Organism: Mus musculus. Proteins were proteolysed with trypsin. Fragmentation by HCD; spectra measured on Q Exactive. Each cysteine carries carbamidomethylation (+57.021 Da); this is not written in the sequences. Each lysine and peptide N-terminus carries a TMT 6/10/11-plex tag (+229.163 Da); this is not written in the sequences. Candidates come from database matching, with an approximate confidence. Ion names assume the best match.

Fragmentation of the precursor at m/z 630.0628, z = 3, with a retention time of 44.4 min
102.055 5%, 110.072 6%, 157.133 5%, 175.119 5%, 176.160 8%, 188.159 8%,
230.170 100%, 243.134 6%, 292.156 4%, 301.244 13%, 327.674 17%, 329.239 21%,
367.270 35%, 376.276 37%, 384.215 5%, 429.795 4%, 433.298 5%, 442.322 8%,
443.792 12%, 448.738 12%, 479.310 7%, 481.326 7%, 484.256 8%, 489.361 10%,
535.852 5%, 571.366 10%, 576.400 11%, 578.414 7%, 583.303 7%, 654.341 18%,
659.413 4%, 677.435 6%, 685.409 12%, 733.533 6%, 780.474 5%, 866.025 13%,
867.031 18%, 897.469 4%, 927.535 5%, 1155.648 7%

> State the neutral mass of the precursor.
Neutral mass: 1887.167 Da; formula: (m/z − 1.00728) × 3.

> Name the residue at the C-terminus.
Residue: lysine (K).

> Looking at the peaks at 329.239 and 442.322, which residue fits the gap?
The peaks are 113.083 apart, matching leucine or isoleucine (L/I) with residue mass 113.084.

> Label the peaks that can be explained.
[(376.276, "y1 +K"), (733.533, "y2 +K"), (367.270, "y2^2+"), (481.326, "y4^2+ +LN[Deamidated]"), (659.413, "y7^2+ +NIE"), (780.474, "y9^2+ +LE"), (329.239, "b1 +V"), (442.322, "b2 +L"), (571.366, "b3 +E"), (685.409, "b4 +N"), (927.535, "b6 +IE"), (1155.648, "b8 +LN[Deamidated]"), (301.244, "a1"), (102.055, "imm E"), (230.170, "whole tag")]

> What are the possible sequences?
VLENIELN[Deamidated]KK
Assignment confidence: confident, 98%

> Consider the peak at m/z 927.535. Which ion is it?
Ion: b6. m/z: 927.535. Corresponds to the first 6 residues (VLENIE), charge 1+.